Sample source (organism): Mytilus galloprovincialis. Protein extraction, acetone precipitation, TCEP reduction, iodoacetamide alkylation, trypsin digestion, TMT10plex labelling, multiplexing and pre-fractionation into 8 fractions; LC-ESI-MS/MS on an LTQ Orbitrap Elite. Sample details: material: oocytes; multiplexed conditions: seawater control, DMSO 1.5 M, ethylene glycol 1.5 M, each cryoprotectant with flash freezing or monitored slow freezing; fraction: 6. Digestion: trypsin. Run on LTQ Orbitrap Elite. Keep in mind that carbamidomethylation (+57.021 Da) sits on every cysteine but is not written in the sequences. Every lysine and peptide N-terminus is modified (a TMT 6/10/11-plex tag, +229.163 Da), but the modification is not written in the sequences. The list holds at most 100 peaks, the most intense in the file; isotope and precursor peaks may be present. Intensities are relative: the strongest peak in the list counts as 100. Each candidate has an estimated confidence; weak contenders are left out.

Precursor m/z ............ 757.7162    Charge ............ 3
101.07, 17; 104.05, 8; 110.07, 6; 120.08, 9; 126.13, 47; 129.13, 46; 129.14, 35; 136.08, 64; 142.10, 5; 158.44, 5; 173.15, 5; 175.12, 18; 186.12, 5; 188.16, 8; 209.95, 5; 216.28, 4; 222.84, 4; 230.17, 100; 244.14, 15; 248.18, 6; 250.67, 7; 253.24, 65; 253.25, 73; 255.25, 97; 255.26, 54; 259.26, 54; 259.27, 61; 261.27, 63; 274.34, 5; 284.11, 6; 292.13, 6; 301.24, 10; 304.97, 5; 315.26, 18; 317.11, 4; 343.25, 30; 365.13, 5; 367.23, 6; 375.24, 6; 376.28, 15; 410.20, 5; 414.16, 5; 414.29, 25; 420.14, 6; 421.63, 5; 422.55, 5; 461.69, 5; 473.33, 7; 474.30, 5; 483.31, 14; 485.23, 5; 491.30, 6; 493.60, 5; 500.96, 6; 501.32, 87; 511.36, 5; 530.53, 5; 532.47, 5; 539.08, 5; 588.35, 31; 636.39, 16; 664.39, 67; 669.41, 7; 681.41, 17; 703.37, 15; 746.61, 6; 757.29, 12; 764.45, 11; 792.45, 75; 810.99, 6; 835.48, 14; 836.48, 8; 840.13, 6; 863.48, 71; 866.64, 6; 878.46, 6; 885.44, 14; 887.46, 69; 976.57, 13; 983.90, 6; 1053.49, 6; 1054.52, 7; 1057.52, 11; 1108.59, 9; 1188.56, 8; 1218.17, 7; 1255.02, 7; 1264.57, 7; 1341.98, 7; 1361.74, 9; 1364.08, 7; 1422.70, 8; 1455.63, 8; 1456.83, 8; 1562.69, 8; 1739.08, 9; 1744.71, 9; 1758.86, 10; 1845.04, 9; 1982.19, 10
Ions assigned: 175.12 [y1], 375.24 [y3], 474.30 [y4], 588.35 [y5], 703.37 [y6], 887.46 [y8], 343.25 [b1], 414.29 [b2], 501.32 [b3], 664.39 [b4], 792.45 [b5], 863.48 [b6], 976.57 [b7], 244.14 [y2-H2O], 483.31 [b3-H2O], 315.26 [a1], 473.33 [a3], 636.39 [a4], 764.45 [a5], 317.11 [SDN internal], 414.16 [PSDN internal], 101.07 [Q immonium], 104.05 [M immonium], 136.08 [Y immonium], 230.17 [intact tag], 126.13 [tag reporter], 129.13 [tag reporter], 129.14 [tag reporter]
Top candidate: IASYQALM[Oxidation]TCPSDNVLSR [very high]
Modifications: oxidation on M8
Formula: C93[13C]4H160N25[15N]O32S2
Error: +1.3 ppm
Intensity explained: 50%
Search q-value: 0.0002
Neutral mass: 2270.127 Da
Order not shown by the fragments: M8-C10, P11-S12, L16-S17